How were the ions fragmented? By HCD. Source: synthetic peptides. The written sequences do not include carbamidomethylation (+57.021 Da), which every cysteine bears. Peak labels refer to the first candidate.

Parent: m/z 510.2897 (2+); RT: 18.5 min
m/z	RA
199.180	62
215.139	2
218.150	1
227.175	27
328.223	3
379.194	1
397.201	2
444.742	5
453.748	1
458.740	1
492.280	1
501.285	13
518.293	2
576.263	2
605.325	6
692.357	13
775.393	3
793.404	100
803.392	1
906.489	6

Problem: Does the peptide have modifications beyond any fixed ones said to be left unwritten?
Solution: No, none.

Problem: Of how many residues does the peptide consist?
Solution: The peptide is 10 residues long.

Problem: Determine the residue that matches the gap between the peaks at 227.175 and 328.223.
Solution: Here the gap is 101.048, a match for threonine (T) with its residue mass of 101.048.

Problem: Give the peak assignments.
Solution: y2 +AK at 218.150; y5 +SNV at 518.293; y6 +S at 605.325; y7 +S at 692.357; y8 +T at 793.404; y9 +I at 906.489; y9(2+) at 453.748; b2 +II at 227.175; b3 +T at 328.223; y8-H2O at 775.393; y9-H2O(2+) at 444.742; a2 at 199.180; p-H2O(2+) at 501.285; internal IT at 215.139

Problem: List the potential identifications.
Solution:
1. IITSSSNVAK, probability 99%